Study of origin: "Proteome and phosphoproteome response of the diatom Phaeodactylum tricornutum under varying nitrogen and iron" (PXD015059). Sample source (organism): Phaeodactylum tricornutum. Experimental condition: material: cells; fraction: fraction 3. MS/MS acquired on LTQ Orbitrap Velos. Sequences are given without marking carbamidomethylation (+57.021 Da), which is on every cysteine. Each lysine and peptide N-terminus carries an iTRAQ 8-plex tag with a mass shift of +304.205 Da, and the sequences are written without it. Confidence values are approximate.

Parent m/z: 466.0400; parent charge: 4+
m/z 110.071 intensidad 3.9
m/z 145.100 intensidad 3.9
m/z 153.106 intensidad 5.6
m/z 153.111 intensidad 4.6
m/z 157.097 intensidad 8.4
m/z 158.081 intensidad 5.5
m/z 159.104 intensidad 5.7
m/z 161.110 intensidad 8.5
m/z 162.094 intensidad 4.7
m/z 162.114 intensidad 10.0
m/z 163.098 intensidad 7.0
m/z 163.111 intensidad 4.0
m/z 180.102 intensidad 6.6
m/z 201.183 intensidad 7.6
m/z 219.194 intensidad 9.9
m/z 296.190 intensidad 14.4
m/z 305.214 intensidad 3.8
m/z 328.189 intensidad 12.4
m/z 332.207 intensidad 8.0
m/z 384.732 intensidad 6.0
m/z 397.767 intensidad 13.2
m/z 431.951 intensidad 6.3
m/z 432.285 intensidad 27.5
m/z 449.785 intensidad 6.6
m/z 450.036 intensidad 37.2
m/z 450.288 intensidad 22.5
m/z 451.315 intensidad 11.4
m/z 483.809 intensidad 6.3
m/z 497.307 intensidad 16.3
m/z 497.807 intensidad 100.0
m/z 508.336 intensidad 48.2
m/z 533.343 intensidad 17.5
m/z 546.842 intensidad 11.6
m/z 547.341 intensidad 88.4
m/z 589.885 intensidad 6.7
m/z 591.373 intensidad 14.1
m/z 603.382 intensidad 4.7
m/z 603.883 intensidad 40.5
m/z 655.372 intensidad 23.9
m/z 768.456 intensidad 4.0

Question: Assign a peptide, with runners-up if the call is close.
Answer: GKAEVLM(+15.99)GK 0.99

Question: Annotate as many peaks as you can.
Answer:
| m/z | ion |
|---|---|
| 296.190 | y3-CH4SO 2+ |
| 305.214 | intact tag |
| 328.189 | y3 2+ |
| 384.732 | y4 2+ |
| 397.767 | b2 2+ |
| 450.036 | p-CH4SO 4+ |
| 450.288 | p-CH4SO 4+ iso1 |
| 451.315 | y1 |
| 497.807 | b4 2+ |
| 508.336 | y2 |
| 547.341 | b5 2+ |
| 591.373 | y3-CH4SO |
| 603.883 | b6 2+ |
| 655.372 | y3 |
| 768.456 | y4 |

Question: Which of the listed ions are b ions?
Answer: b2, b4, b5 and b6.

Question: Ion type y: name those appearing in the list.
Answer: y1, y2, y3 and y4.

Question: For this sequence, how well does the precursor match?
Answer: The calculated value is m/z 466.0390, and the resulting error is +2.0 ppm.

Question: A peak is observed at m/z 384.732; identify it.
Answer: Peak m/z 384.732 -> y4 2+: the last 4 residues (LMGK), charge 2+.